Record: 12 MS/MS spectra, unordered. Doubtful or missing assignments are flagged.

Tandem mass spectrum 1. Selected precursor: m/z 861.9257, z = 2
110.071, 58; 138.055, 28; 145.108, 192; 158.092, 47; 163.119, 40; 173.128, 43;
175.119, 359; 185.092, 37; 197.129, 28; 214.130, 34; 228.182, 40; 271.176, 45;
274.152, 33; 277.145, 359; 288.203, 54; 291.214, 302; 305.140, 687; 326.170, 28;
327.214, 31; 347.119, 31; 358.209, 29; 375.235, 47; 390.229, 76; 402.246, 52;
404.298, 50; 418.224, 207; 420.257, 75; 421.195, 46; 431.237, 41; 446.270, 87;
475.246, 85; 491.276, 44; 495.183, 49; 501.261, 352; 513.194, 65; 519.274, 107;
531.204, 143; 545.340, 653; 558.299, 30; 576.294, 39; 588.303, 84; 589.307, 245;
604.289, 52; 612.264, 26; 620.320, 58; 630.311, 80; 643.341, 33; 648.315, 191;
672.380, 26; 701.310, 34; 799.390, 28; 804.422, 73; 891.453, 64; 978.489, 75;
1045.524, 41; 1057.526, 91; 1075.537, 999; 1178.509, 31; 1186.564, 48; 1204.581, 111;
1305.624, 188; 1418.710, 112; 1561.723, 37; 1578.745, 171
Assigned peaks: y1 at 175.119; y2 at 288.203; y3 at 375.235; y4 at 446.270; y5 at 545.340; y8 at 804.422; y9 at 891.453; y10 at 978.489; y11 at 1075.537; y12 at 1204.581; y13 at 1305.624; y14 at 1418.710; b1 at 305.140; b2 at 418.224; b3 at 519.274; b4 at 648.315; b10 at 1178.509; y1-NH3 at 158.092; y2-NH3 at 271.176; y3-NH3 at 358.209; y6-NH3 at 643.341; y11-H2O at 1057.526; y12-H2O at 1186.564; b3-H2O at 501.261; a1 at 277.145; a2 at 390.229; a3 at 491.276; a4 at 620.320; internal PS at 185.092; internal SGSD at 347.119; internal PSSGSD at 531.204; intact tag at 145.108
Candidates:
#1 (+144.10)-C(+57.02)LTEPSSGSDVASIR (prob. 0.99)
Intensity explained: 74%
Order taken from the database: G8-D10

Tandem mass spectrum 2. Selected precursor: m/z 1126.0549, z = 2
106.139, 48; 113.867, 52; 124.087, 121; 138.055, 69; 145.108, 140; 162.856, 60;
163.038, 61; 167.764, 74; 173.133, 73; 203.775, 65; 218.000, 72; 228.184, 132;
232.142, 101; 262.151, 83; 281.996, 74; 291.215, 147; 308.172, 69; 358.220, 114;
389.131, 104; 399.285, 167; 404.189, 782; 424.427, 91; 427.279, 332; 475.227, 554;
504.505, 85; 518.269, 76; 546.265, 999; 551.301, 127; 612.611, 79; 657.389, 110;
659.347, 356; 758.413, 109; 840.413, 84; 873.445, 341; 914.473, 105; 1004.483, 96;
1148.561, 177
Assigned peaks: y9 at 1148.561; b1 at 232.142; b3 at 404.189; b4 at 475.227; b5 at 546.265; b6 at 659.347; b7 at 758.413; b8 at 873.445; b9 at 1004.483; a5 at 518.269; internal PMC(+57.02) at 389.131; internal PGK(+144.10) at 427.279; intact tag at 145.108
Candidates:
#1 (+144.10)-SGDAAIVDMVPGK(+144.10)PMC(+57.02)VES (prob. 0.99)
Intensity explained: 66%
Order taken from the database: G2-D3, P11-S19

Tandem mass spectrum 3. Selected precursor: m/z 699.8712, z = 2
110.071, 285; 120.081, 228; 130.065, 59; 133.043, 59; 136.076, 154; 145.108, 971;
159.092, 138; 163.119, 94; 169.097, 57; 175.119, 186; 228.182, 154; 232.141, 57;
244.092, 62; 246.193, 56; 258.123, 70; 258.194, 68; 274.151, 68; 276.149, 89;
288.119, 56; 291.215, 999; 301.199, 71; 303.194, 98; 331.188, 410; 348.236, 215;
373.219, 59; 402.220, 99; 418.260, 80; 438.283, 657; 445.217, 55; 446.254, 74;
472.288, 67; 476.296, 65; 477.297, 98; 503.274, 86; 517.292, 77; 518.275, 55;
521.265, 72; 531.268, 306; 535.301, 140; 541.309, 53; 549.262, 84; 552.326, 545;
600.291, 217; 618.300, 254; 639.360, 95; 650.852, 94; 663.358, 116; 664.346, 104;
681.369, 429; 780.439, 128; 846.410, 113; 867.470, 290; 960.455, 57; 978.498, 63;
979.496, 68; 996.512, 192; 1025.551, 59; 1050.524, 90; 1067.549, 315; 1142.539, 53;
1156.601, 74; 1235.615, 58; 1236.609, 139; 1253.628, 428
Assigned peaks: y1 at 291.215; y2 at 438.283; y3 at 552.326; y4 at 681.369; y5 at 780.439; y6 at 867.470; y7 at 996.512; y8 at 1067.549; b1 at 331.188; b3 at 531.268; b4 at 618.300; b6 at 846.410; b7 at 960.455; y3-NH3 at 535.301; y4-H2O at 663.358; y4-NH3 at 664.346; y7-H2O at 978.498; y8-NH3 at 1050.524; b4-H2O at 600.291; a1 at 303.194; a3 at 503.274; internal EN at 244.092; internal AES at 288.119; imm(F) at 120.081; imm(W) at 159.092; intact tag at 145.108; y7-H2O isotope at 979.496
Candidates:
#1 (+144.10)-WAESVENFK(+144.10) as its M+1 isotope (prob. 0.99)
Intensity explained: 66%
Order taken from the database: none

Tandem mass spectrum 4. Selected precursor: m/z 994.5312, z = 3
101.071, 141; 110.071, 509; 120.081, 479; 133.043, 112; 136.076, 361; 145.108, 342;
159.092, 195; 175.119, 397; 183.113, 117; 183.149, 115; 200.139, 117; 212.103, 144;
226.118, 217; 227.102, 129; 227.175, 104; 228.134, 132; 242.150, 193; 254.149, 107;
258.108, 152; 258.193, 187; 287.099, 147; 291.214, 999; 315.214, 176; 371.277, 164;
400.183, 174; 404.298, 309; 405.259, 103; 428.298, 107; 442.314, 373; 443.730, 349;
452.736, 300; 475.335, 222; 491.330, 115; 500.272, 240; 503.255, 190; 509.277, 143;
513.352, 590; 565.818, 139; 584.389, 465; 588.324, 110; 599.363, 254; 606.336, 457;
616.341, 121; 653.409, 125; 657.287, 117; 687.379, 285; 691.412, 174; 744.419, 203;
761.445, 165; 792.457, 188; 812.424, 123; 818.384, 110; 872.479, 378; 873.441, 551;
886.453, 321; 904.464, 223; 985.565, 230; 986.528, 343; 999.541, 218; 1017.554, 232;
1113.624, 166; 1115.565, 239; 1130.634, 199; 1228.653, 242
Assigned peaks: y1 at 175.119; y4 at 503.255; y5 at 616.341; y6 at 687.379; y8 at 873.441; y9 at 986.528; y10 at 1115.565; y11 at 1228.653; b1 at 258.193; b2 at 371.277; b3 at 442.314; b4 at 513.352; b5 at 584.389; b6 at 744.419; b7 at 872.479; b8 at 985.565; b9 at 1113.624; y15-NH3++ at 812.424; internal GEA at 258.108; internal N(+0.98)GN at 287.099; internal LN(+0.98)GN at 400.183; imm(Q) at 101.071; imm(C(cam)) at 133.043; intact tag at 145.108
Candidates:
#1 (+144.10)-LLAAAC(+57.02)QLQLN(+0.98)GNLQLELGEALAQER (prob. 0.70)
#2 (+144.10)-LLAAAC(+57.02)QLQLNGN(+0.98)LQLELGEALAQER (prob. 0.10)
#3 anything else (prob. 0.20)

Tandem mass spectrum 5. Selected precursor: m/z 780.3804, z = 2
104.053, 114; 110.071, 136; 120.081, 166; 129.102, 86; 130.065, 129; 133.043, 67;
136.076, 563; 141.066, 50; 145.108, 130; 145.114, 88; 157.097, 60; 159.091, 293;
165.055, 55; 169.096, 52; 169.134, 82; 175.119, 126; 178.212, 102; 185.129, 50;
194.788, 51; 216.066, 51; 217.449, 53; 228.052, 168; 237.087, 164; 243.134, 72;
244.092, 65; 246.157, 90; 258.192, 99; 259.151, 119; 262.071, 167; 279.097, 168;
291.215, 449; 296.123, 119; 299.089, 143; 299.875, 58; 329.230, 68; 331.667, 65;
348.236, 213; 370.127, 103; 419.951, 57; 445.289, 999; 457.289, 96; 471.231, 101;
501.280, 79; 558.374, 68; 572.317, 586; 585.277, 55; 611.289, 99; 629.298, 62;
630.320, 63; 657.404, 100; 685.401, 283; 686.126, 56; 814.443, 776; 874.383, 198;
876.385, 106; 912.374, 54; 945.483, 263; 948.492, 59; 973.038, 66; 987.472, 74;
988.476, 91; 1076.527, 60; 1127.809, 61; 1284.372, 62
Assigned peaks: y2 at 296.123; b1 at 258.192; b2 at 329.230; b3 at 457.289; b4 at 572.317; b5 at 685.401; b6 at 814.443; b7 at 945.483; y2-NH3 at 279.097; a5 at 657.404; imm(M) at 104.053; imm(Y) at 136.076; intact tag at 145.108
Candidates:
#1 (+144.10)-IAQDLEMYGVNY (prob. 0.99)
Intensity explained: 36%
Order taken from the database: Y8-V10, N11-Y12

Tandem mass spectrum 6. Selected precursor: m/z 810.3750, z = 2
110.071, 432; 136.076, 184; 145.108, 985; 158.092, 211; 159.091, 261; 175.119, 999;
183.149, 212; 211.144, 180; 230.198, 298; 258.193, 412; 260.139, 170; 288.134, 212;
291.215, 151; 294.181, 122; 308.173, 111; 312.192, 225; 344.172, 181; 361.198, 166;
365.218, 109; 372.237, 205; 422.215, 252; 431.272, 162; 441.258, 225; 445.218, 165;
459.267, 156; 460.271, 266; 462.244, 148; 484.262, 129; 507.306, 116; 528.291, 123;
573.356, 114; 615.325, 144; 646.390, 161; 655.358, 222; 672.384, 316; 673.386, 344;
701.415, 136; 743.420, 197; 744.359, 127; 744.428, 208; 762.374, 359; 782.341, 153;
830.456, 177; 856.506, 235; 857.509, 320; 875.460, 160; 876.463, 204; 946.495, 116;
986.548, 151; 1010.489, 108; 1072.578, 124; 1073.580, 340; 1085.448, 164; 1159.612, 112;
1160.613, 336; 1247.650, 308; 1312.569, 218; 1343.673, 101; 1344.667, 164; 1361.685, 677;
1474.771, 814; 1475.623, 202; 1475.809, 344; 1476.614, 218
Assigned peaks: y1 at 175.119; y5 at 782.341; y8 at 1085.448; y11 at 1312.569; b1 at 308.173; b3 at 422.215; y1-NH3 at 158.092; imm(Y) at 136.076; imm(W) at 159.091; intact tag at 145.108
Candidates:
#1 (+144.10)-YGGLSSEFWC(+57.02)NR (prob. 0.65)
#2 anything else (prob. 0.35)

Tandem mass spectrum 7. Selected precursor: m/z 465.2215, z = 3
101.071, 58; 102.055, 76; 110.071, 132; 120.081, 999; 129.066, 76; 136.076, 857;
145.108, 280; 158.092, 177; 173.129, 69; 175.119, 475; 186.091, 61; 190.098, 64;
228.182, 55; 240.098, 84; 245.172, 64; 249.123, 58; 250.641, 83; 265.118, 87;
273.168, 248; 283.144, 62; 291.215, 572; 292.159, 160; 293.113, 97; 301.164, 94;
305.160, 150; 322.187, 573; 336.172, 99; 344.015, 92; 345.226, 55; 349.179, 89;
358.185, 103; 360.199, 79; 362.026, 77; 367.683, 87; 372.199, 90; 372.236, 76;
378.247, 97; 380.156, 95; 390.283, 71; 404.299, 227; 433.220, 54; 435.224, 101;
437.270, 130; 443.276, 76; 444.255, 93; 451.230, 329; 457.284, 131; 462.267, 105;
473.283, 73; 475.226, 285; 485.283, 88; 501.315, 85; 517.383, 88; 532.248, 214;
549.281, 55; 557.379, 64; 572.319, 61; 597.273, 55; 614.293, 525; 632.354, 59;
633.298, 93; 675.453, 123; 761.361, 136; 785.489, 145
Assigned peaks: y1 at 175.119; y2 at 322.187; y3 at 451.230; y4 at 614.293; y5 at 761.361; b1 at 273.168; b2 at 360.199; b3 at 475.226; b4 at 532.248; b5 at 633.298; y1-NH3 at 158.092; y2-NH3 at 305.160; y3-H2O at 433.220; a1 at 245.172; internal TF at 249.123; internal YE-CO at 265.118; internal YE at 293.113; imm(Q) at 101.071; imm(E) at 102.055; imm(F) at 120.081; imm(Y) at 136.076; intact tag at 145.108
Candidates:
#1 (+144.10)-QSN(+0.98)GTFYEFR (prob. 0.99)
Intensity explained: 58%
Order taken from the database: none

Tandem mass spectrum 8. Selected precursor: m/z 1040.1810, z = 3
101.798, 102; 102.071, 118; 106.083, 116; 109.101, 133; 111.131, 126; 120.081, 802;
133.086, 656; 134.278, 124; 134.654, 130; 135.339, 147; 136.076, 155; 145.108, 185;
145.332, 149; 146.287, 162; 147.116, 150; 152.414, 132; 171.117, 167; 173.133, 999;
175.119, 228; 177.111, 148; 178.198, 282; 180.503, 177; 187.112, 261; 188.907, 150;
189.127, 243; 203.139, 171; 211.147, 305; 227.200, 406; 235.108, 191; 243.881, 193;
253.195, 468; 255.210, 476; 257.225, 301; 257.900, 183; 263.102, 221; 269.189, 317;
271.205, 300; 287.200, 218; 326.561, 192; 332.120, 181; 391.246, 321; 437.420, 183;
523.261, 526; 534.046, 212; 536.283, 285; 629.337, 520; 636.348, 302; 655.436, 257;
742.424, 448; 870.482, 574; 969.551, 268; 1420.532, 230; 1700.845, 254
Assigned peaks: y1 at 175.119; y4 at 523.261; y5 at 636.348; b4 at 629.337; b5 at 742.424; b6 at 870.482; b7 at 969.551; imm(F) at 120.081; intact tag at 145.108
Candidates:
#1 (+144.10)-IQENLQVFDFQLSEEDM(+15.99)AAILSFNR as its M+1 isotope (prob. 0.45)
#2 (+144.10)-IQENIQVFDFQLSEEDM(+15.99)AAILSFNR as its M+1 isotope (prob. 0.45)
Mass alone cannot separate the I and L versions.

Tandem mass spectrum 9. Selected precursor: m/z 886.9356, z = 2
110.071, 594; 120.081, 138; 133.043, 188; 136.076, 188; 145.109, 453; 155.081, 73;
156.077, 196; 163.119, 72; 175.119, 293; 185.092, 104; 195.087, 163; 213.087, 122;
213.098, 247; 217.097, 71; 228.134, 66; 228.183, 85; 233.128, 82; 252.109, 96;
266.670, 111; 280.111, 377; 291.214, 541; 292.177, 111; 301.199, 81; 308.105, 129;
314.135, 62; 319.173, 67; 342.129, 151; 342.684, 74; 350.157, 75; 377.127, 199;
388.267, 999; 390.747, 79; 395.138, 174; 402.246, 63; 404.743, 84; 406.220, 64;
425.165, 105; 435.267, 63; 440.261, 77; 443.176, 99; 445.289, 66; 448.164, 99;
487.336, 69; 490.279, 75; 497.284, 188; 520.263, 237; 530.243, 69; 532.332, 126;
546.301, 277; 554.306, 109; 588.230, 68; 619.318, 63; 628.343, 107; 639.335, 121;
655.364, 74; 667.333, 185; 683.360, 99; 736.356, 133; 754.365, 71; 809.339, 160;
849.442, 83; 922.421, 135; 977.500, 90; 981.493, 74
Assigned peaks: y1 at 156.077; y2 at 213.098; y3 at 350.157; b1 at 292.177; b2 at 406.220; b3 at 520.263; b4 at 667.333; b5 at 754.365; b7 at 981.493; y2-H2O at 195.087; b5-H2O at 736.356; b6-H2O at 849.442; a4 at 639.335; imm(H) at 110.071; imm(F) at 120.081; intact tag at 145.109
Candidates:
#1 (+144.10)-FNNFSLNLNTNHGH (prob. 0.99)
Intensity explained: 30%
Order taken from the database: L6-N7, L8-N11

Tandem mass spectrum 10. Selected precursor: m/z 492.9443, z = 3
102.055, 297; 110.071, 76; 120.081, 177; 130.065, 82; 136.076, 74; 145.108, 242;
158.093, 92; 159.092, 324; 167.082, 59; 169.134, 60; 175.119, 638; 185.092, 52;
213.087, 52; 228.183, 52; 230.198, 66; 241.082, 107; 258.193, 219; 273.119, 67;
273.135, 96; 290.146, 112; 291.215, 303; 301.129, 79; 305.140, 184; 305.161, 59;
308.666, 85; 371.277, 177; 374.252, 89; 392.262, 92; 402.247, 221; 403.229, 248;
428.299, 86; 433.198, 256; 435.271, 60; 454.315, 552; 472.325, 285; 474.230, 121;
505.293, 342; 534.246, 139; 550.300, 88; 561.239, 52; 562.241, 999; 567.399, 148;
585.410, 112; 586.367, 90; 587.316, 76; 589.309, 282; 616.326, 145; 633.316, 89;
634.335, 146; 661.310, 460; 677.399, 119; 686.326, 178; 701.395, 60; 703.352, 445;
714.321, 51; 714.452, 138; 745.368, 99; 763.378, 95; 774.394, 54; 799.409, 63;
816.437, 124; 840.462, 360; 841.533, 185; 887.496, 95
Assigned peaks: y1 at 291.215; y2 at 374.252; y3 at 505.293; y4 at 634.335; y5 at 763.378; b1 at 258.193; b2 at 371.277; b3 at 472.325; b4 at 585.410; b5 at 714.452; y4-H2O at 616.326; y4-H2O++ at 308.666; y5-H2O at 745.368; b3-H2O at 454.315; b4-H2O at 567.399; a1 at 230.198; imm(E) at 102.055; intact tag at 145.108
Candidates:
#1 (+144.10)-LITLEEEMT(-18.01)K(+144.10) (prob. 0.75)
#2 (+144.10)-LITLEEE(-18.01)MTK(+144.10) (prob. 0.10)
#3 anything else (prob. 0.15)
These differ only in where the modification sits.

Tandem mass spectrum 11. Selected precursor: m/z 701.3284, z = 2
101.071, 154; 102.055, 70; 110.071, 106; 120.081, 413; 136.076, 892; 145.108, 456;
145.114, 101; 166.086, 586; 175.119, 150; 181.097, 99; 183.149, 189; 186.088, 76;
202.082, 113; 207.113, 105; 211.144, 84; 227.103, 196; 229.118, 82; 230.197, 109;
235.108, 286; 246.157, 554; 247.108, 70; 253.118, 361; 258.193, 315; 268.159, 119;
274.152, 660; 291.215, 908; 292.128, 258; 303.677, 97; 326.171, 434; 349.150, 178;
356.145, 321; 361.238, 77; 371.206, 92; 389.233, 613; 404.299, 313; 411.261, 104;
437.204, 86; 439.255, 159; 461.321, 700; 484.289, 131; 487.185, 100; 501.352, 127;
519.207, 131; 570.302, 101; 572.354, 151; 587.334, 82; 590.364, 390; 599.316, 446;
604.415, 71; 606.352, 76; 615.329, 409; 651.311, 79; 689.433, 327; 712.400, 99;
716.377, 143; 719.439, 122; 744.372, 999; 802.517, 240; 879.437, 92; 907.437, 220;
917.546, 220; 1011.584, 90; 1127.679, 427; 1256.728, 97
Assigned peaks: y1 at 166.086; y2 at 253.118; b1 at 258.193; b2 at 389.233; b4 at 615.329; b5 at 744.372; b6 at 907.437; y2-H2O at 235.108; y3-H2O at 292.128; y4-H2O at 349.150; a1 at 230.197; a2 at 361.238; a4 at 587.334; a5 at 716.377; a6 at 879.437; internal GGS at 202.082; internal PEE at 356.145; internal MPEE at 487.185; internal PEEY at 519.207; imm(Q) at 101.071; imm(E) at 102.055; imm(F) at 120.081; imm(Y) at 136.076; intact tag at 145.108
Candidates:
#1 (+144.10)-LMPEEYQGGSF (prob. 0.99)
Intensity explained: 46%
Order taken from the database: P3-E4, Q7-G9

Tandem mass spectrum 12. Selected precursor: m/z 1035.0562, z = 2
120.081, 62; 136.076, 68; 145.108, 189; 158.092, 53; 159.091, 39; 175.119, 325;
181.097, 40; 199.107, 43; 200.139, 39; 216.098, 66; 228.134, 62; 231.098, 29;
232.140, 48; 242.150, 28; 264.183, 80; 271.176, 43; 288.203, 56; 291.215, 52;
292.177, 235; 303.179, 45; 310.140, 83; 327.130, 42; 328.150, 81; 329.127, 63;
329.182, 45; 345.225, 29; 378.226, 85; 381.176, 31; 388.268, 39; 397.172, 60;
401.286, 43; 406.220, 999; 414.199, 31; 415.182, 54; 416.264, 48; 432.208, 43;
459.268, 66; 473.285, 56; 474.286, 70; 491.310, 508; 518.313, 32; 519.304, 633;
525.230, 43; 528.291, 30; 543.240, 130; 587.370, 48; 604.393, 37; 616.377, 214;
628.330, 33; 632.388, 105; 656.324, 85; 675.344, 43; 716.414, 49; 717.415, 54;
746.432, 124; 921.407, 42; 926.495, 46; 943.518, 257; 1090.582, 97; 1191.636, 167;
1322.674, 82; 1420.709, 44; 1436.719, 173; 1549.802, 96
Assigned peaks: y1 at 175.119; y2 at 288.203; y3 at 401.286; y5 at 616.377; y8 at 943.518; y9 at 1090.582; y10 at 1191.636; y11 at 1322.674; y12 at 1436.719; y13 at 1549.802; b1 at 292.177; b2 at 406.220; b3 at 519.304; b4 at 632.388; b5 at 746.432; y1-NH3 at 158.092; y2-NH3 at 271.176; y8-NH3 at 926.495; a1 at 264.183; a2 at 378.226; a3 at 491.310; a4 at 604.393; internal PT-H2O at 181.097; internal PT at 199.107; internal NI-CO at 200.139; internal SQ at 216.098; internal NI at 228.134; internal TE at 231.098; internal QI at 242.150; internal PTE-H2O at 310.140; internal PTE at 328.150; internal SQI at 329.182; internal PTES at 415.182; internal PTESQ at 543.240; internal PTESQI at 656.324; imm(F) at 120.081; intact tag at 145.108
Candidates:
#1 (+144.10)-FNIINMTFPTESQIIR as its M+1 isotope (prob. 0.99)
Intensity explained: 81%
Order taken from the database: P9-E11, S12-Q13

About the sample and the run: The sample material stems from Mus musculus. Recorded for this sample: material: sperm; itraq mix: Cmtm4 knockout and wild type. Protease: trypsin. Tandem mass spectra were obtained on Q Exactive.